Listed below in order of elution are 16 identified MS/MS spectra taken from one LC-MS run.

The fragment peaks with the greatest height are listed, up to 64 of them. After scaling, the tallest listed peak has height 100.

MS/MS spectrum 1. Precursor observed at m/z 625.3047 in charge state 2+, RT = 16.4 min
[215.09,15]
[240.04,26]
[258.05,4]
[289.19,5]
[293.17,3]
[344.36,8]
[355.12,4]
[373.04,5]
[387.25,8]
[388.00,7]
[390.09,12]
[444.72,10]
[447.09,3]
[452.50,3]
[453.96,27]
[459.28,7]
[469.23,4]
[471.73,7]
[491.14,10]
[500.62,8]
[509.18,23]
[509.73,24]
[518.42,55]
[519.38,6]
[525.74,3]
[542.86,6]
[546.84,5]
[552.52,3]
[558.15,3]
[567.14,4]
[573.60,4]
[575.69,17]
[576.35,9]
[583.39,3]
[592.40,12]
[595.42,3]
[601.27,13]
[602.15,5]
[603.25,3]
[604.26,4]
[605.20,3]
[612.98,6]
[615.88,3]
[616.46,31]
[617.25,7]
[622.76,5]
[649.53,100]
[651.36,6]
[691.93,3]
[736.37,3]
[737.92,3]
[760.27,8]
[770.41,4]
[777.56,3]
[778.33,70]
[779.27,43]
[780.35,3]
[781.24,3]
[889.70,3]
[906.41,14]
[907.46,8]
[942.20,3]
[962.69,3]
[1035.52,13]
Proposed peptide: VDEKEGTTTGGR [0.99]
Assignments: 215.09 = b2, 289.19 = y3, 390.09 = y4, 444.72 = y9-H2O^2, 453.96 = y9^2, 491.14 = y5, 518.42 = y10^2, 575.69 = y11^2, 583.39 = b5-H2O, 592.40 = y6, 601.27 = b5, 602.15 = b5 M+1, 616.46 = precursor-H2O^2, 649.53 = y7, 760.27 = y8-H2O, 778.33 = y8, 779.27 = y8 M+1, 906.41 = y9, 907.46 = y9 M+1, 1035.52 = y10

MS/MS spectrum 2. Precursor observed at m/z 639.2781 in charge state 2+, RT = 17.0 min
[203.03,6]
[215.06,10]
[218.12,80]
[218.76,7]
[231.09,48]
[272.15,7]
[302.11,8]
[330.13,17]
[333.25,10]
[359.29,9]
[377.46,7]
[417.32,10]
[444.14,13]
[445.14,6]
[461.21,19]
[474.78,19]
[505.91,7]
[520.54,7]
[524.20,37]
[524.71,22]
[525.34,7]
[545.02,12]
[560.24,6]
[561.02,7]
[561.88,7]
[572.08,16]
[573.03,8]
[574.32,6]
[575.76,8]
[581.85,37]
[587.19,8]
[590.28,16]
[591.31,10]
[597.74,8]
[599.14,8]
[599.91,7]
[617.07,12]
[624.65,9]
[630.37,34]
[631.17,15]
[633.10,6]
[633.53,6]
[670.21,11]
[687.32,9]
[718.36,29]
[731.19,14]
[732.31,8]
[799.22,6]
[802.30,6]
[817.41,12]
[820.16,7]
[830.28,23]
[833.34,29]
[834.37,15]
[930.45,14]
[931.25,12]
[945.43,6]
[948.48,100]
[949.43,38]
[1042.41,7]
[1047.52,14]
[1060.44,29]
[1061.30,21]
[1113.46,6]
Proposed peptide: DDVDDKEQDAK [0.99]
Assignments: 203.03 = a2, 218.12 = y2, 231.09 = b2, 302.11 = a3, 330.13 = b3, 333.25 = y3, 417.32 = y7^2, 444.14 = y4-NH3, 445.14 = b4, 461.21 = y4, 474.78 = y8^2, 524.20 = y9^2, 560.24 = b5, 581.85 = y10^2, 590.28 = y5, 630.37 = precursor-H2O^2, 670.21 = b6-H2O, 718.36 = y6, 799.22 = b7-H2O, 817.41 = b7, 833.34 = y7, 834.37 = y7 M+1, 930.45 = y8-H2O, 945.43 = b8, 948.48 = y8, 949.43 = y8 M+1, 1042.41 = b9-H2O, 1047.52 = y9, 1060.44 = b9, 1061.30 = b9 M+1, 1113.46 = b10-H2O

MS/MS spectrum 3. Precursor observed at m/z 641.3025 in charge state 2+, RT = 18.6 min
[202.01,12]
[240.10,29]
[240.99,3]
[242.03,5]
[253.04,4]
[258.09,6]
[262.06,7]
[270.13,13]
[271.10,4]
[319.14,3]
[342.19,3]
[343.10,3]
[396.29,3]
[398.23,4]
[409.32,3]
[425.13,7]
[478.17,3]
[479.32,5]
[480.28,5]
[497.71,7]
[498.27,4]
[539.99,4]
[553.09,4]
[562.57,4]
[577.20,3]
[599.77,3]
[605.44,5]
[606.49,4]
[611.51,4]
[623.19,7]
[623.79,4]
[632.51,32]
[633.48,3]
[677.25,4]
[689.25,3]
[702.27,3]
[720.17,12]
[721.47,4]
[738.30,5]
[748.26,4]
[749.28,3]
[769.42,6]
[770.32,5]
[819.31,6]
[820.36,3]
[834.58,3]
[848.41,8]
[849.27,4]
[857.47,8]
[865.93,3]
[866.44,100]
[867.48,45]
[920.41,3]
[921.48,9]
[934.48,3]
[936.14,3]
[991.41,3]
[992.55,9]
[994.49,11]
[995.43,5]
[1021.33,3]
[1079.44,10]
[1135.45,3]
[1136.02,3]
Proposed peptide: GTEKPGTGEYDK [0.99]
Assignments: 262.06 = y2, 270.13 = b3-H2O, 398.23 = b4-H2O, 425.13 = y3, 632.51 = precursor-H2O^2, 769.42 = y7, 848.41 = y8-H2O, 849.27 = y8-H2O M+1, 857.47 = b9, 866.44 = y8, 867.48 = y8 M+1, 992.55 = a10, 994.49 = y9, 995.43 = y9 M+1, 1135.45 = b11

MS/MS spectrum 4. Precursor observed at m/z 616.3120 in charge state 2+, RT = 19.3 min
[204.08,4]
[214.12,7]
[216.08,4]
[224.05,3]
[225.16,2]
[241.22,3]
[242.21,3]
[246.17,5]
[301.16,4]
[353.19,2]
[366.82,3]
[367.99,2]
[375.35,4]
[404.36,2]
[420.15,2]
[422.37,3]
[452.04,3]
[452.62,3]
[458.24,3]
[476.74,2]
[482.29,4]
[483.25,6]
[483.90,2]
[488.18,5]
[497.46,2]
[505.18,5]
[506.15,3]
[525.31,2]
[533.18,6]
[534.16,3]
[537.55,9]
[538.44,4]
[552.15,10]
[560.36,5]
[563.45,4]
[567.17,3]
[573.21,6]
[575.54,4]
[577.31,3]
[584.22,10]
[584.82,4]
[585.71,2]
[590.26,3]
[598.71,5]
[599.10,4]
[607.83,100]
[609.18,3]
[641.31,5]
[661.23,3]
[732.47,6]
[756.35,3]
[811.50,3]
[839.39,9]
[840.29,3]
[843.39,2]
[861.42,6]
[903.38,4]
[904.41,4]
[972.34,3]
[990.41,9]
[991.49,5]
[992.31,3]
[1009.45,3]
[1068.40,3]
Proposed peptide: QLEEAKEEAGK [0.99]
Assignments: 204.08 = y2, 214.12 = a2, 224.05 = b2-H2O, 242.21 = b2, 353.19 = b3-H2O, 483.25 = b4-NH3, 533.18 = y5, 552.15 = y10^2, 661.23 = y6, 843.39 = y8-H2O, 861.42 = y8, 972.34 = y9-H2O, 990.41 = y9, 991.49 = y9 M+1, 1068.40 = b10-NH3

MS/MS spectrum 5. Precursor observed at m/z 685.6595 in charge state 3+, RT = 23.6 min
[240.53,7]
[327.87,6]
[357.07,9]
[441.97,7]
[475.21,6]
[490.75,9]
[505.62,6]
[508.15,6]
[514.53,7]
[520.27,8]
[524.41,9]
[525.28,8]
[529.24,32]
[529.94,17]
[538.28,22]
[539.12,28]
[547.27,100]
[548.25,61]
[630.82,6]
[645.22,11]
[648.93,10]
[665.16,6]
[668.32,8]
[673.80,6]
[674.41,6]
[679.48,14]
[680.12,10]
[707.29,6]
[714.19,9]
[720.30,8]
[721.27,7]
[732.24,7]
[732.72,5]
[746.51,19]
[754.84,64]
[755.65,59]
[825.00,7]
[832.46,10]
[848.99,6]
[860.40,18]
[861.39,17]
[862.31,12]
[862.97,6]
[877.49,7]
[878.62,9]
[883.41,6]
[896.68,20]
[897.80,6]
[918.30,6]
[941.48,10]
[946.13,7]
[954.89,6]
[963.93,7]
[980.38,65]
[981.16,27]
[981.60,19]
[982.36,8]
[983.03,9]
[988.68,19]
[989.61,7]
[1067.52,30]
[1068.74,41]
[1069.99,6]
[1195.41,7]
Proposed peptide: RSSTDPSEKSPYNESGSVK [0.99]
Assignments: 490.75 = y9^2, 529.24 = b5-H2O or b10-H2O^2, 538.28 = b10^2, 547.27 = b5, 668.32 = b12^2, 720.30 = y7, 754.84 = y14^2, 860.40 = b8, 862.97 = y16^2, 883.41 = y8, 946.13 = b18-H2O^2, 954.89 = b18^2, 980.38 = y9, 1067.52 = y10

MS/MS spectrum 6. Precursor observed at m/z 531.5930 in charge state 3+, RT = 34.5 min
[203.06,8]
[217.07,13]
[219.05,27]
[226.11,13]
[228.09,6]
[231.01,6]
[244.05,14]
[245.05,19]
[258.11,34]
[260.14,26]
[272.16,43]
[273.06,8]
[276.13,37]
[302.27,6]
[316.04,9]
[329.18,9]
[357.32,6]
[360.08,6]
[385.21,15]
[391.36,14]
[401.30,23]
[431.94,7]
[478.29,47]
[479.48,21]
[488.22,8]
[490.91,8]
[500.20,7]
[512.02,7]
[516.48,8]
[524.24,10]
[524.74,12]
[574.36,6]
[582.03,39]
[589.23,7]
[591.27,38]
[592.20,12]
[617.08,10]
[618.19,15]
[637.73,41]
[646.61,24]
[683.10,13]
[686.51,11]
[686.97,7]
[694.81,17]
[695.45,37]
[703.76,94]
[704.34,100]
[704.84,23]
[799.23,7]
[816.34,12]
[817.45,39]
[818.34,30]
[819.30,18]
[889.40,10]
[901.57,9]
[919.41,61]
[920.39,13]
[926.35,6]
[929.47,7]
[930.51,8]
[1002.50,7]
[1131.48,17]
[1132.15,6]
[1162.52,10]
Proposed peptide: SVDEDKTNLLSDEK [0.99]
Assignments: 258.11 = y2-H2O, 276.13 = y2, 302.27 = b3, 478.29 = y4, 524.74 = y9^2, 582.03 = y10^2, 591.27 = y5, 592.20 = y5 M+1, 646.61 = y11^2, 694.81 = y12-H2O^2, 703.76 = y12^2, 704.34 = y6, 889.40 = b8, 919.41 = y8, 920.39 = y8 M+1, 1002.50 = b9, 1162.52 = y10

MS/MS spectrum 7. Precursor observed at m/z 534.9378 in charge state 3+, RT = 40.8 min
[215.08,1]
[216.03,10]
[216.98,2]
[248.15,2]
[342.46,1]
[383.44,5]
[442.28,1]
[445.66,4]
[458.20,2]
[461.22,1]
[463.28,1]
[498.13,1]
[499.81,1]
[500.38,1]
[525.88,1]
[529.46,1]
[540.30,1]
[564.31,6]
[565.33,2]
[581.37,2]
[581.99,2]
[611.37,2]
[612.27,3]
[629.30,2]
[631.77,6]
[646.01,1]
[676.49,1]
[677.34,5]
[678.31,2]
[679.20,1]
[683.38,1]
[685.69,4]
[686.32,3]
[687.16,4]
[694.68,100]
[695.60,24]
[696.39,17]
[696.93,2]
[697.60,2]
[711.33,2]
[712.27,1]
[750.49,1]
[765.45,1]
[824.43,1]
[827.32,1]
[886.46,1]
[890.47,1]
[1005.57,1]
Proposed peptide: SQPERDNVLNQFR [0.99]
Assignments: 216.03 = b2, 445.66 = y7^2, 564.31 = y4, 565.33 = y4 M+1, 677.34 = y5, 678.31 = y5 M+1, 694.68 = y11^2

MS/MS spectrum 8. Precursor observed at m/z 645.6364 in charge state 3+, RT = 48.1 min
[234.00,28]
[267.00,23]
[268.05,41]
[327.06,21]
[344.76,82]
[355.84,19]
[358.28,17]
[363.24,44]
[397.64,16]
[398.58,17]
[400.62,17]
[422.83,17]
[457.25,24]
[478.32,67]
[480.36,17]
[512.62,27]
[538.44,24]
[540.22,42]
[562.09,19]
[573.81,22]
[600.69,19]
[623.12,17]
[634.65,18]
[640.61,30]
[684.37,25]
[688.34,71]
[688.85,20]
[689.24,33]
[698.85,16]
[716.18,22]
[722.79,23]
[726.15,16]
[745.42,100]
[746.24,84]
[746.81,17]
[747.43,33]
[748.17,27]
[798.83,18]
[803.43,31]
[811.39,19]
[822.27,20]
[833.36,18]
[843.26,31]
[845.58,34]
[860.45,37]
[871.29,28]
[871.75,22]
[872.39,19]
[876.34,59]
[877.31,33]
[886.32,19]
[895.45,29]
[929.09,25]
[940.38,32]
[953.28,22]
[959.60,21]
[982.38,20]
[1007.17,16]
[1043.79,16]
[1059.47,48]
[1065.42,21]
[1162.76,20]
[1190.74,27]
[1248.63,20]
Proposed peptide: FFARGYESTMGPIDESK [0.90]
Assignments: 234.00 = y2, 267.00 = a2, 344.76 = y6^2, 363.24 = y3, 478.32 = y4, 688.34 = y6, 745.42 = y7, 871.29 = b7, 876.34 = y8, 877.31 = y8 M+1, 1059.47 = b9

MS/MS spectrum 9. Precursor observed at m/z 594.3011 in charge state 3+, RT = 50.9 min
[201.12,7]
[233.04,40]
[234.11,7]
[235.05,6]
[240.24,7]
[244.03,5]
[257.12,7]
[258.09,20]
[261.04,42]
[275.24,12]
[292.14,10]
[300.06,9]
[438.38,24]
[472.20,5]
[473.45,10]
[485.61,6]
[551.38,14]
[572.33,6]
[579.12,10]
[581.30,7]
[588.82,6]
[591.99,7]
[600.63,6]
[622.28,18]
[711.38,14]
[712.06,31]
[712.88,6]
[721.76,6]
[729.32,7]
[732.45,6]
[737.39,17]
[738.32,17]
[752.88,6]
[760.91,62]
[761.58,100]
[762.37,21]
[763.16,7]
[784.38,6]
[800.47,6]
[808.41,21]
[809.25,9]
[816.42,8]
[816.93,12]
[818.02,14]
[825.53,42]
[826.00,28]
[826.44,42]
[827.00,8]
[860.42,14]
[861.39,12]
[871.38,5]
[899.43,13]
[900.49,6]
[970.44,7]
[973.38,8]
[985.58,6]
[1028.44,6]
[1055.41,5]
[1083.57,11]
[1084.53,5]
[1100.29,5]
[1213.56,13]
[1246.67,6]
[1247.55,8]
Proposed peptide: MEVTRDQLADALYQK [0.99]
Assignments: 233.04 = a2, 257.12 = y2-H2O, 258.09 = y2-NH3, 261.04 = b2, 275.24 = y2, 438.38 = y3, 551.38 = y4, 622.28 = y5, 711.38 = y12^2, 732.45 = b6, 737.39 = y6, 760.91 = y13^2, 808.41 = y7, 809.25 = y7 M+1, 818.02 = b14^2, 825.53 = y14^2, 860.42 = b7, 973.38 = b8, 1213.56 = b11-NH3

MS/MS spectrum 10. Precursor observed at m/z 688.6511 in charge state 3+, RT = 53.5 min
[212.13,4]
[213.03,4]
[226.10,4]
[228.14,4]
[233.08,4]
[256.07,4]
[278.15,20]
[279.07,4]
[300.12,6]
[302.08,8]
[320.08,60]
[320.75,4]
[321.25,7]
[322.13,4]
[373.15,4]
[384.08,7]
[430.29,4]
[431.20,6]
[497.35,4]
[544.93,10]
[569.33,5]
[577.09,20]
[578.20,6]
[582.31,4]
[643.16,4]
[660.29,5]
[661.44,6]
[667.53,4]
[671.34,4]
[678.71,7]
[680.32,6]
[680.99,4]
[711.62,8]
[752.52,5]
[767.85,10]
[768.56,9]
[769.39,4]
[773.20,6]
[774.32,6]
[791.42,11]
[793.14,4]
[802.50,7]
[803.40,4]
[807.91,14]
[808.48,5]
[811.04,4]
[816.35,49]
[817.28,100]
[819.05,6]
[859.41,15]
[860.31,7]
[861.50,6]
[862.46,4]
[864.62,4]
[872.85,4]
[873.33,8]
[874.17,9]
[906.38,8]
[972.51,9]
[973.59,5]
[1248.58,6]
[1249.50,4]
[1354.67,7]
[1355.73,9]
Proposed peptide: DGM(ox)LPNGDFELGPKPSDMK [0.99]
Assignments: 278.15 = y2, 302.08 = b3-H2O, 320.08 = b3, 430.29 = y8^2, 544.93 = y15^3, 671.34 = b13-H2O^2, 680.32 = b13^2, 767.85 = y14^2, 802.50 = y7, 803.40 = y7 M+1, 816.35 = b8 or y15^2, 859.41 = y8, 860.31 = y8 M+1, 873.33 = y16^2, 972.51 = y9, 973.59 = y9 M+1, 1248.58 = y11, 1249.50 = y11 M+1

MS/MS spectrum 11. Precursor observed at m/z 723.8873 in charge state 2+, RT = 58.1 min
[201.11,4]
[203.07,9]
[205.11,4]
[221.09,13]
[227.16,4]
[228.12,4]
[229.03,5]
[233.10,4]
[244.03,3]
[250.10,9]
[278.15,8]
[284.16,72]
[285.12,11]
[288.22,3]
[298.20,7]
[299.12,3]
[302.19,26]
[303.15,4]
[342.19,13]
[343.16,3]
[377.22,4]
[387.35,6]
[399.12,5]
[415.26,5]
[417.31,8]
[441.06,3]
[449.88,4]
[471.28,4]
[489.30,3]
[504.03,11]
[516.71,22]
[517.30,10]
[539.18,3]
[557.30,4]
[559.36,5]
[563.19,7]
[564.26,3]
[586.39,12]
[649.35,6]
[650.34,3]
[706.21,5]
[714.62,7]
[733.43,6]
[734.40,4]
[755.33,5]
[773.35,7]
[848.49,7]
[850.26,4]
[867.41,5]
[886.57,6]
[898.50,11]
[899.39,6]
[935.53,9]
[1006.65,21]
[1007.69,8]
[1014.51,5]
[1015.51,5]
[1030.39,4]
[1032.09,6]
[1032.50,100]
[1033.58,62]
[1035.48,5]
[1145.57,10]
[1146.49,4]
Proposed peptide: STLLPSDGLSSELK [0.90]
Assignments: 284.16 = b3-H2O, 302.19 = b3, 387.35 = a4, 415.26 = b4, 516.71 = y10^2, 563.19 = y5, 564.26 = y5 M+1, 733.43 = y7, 848.49 = y8, 935.53 = y9, 1014.51 = y10-H2O, 1032.50 = y10, 1033.58 = y10 M+1, 1145.57 = y11, 1146.49 = y11 M+1

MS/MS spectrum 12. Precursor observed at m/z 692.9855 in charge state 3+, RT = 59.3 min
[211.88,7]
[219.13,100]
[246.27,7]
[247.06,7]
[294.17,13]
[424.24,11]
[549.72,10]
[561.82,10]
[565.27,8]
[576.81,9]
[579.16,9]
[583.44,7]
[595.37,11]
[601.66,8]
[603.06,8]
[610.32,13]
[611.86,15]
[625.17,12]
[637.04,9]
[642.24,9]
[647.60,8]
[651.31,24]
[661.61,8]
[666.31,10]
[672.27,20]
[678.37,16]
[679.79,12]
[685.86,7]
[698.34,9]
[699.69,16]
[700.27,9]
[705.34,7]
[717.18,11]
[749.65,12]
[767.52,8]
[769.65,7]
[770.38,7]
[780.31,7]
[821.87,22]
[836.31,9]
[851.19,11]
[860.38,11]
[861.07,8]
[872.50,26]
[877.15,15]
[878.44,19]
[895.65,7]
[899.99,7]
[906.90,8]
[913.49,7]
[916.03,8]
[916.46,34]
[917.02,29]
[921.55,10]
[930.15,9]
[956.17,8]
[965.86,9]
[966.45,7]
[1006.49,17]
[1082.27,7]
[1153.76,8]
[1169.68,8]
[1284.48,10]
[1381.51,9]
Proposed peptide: M(ox)VSTDEDNYKEAIEAAFK [0.99]
Assignments: 219.13 = a2, 294.17 = y2, 565.27 = y5, 642.24 = y11^2, 678.37 = y6, 700.27 = b12^2 or y12^2, 860.38 = y8-H2O, 872.50 = y15^2, 878.44 = y8, 906.90 = y16-H2O^2, 916.03 = y16^2, 965.86 = b17^2 or y17^2, 1006.49 = y9, 1169.68 = y10, 1381.51 = b12-H2O

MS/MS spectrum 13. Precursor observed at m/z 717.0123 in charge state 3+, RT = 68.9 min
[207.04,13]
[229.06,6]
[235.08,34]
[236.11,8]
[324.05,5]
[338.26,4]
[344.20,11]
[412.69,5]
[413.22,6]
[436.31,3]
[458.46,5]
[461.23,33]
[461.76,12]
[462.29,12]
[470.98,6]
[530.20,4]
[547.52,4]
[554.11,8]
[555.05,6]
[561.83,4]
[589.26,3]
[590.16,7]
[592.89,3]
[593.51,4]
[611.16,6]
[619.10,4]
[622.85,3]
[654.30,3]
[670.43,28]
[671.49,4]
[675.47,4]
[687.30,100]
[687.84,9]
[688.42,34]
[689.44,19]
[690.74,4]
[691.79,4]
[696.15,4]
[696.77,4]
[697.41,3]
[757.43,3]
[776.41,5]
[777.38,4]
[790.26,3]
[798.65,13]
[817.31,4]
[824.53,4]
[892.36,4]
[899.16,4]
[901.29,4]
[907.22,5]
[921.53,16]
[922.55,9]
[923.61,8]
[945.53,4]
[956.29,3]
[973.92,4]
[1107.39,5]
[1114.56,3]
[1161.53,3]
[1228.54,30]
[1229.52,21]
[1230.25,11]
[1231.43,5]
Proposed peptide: (pyro)-QLLDTGFFHADPHPGNMIR [0.99]
Assignments: 207.04 = b2-H2O, 338.26 = b3, 344.20 = y6^2, 461.23 = y8^2, 590.16 = y5, 611.16 = b6, 622.85 = y11^2, 670.43 = y6-NH3, 671.49 = y6-NH3 M+1, 687.30 = y6, 798.65 = y14^2, 824.53 = y7, 921.53 = y8, 922.55 = y8 M+1, 1107.39 = y10, 1228.54 = b11, 1229.52 = b11 M+1

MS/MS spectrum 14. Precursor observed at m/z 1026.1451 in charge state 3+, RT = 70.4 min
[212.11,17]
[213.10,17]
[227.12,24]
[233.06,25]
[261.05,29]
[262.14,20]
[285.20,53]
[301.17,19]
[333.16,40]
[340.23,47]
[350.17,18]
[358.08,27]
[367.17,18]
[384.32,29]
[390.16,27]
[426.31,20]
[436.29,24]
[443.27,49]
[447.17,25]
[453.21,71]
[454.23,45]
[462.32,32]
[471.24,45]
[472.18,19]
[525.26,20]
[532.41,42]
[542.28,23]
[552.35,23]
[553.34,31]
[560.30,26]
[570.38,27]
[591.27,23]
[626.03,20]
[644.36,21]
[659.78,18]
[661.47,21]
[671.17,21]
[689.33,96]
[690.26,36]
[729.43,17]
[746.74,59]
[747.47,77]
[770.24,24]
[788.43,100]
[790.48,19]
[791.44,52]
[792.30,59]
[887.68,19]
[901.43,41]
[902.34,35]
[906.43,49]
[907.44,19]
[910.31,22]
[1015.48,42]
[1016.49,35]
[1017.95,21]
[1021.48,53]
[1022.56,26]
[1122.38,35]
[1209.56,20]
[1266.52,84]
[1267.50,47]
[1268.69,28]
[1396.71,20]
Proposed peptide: SVNGLVPYEGLEVINPEGSTDDAEEEASR [0.99]
Assignments: 262.14 = y2, 301.17 = b3, 333.16 = y3, 358.08 = b4, 453.21 = b5-H2O, 462.32 = y4, 471.24 = b5, 472.18 = b5 M+1, 552.35 = b6-H2O, 553.34 = b6-NH3, 570.38 = b6, 591.27 = y5, 746.74 = y14^2, 791.44 = y7, 906.43 = y8, 907.44 = y8 M+1, 910.31 = y17^2, 1021.48 = y9, 1022.56 = y9 M+1, 1122.38 = y10, 1209.56 = y11, 1266.52 = y12, 1267.50 = y12 M+1

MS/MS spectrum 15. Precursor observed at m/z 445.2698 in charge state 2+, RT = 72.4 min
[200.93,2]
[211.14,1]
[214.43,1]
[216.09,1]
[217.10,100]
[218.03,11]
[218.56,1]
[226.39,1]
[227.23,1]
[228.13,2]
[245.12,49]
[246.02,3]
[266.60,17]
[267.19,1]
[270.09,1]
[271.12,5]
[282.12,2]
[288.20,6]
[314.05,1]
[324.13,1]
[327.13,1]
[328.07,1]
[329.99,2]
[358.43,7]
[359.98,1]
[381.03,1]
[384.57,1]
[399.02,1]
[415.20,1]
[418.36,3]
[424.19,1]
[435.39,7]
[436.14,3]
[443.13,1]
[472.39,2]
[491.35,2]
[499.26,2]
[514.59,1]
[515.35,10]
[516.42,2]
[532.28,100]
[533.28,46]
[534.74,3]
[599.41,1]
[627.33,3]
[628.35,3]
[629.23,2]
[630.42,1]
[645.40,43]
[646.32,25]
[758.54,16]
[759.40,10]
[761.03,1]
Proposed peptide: MLLPFLR [0.98]
Assignments: 217.10 = a2, 245.12 = b2, 266.60 = y4^2, 271.12 = y2-NH3, 288.20 = y2, 418.36 = y3-NH3, 435.39 = y3, 515.35 = y4-NH3, 516.42 = y4-NH3 M+1, 532.28 = y4, 533.28 = y4 M+1, 627.33 = y5-H2O, 628.35 = y5-NH3, 645.40 = y5, 758.54 = y6

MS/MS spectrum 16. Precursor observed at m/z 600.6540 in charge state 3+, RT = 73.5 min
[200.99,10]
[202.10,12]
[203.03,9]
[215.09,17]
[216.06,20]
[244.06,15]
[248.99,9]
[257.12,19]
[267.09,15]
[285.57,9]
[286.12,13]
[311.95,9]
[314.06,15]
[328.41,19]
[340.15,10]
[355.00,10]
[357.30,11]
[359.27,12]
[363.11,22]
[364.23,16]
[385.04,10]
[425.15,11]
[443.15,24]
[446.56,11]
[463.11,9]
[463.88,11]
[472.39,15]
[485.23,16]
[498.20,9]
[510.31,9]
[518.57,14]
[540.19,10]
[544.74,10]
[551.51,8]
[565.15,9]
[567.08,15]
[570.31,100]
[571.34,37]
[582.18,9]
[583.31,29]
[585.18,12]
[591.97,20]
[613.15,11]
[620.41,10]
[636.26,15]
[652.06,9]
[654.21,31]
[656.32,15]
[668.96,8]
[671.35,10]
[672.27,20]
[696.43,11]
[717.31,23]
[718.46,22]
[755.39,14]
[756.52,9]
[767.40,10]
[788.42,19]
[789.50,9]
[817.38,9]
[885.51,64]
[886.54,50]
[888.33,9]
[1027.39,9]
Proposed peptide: SNINEILMPAFPGQLR [0.90]
Assignments: 202.10 = b2, 443.15 = y8^2, 540.19 = b5-H2O, 570.31 = y5, 571.34 = y5 M+1, 654.21 = b6-NH3, 671.35 = b6, 717.31 = y6, 767.40 = b7-NH3, 788.42 = y7, 789.50 = y7 M+1, 885.51 = y8

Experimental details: This sample is of Arabidopsis thaliana origin. Sample details: genotype: DCS5 overexpression (YFP tag); treatment: immunoprecipitation bait DCS5 (YFP tag). Enzyme used for proteolysis: trypsin. Run on Orbitrap Fusion, fragmented with HCD. Expect fragment mass errors of up to 0.5 m/z.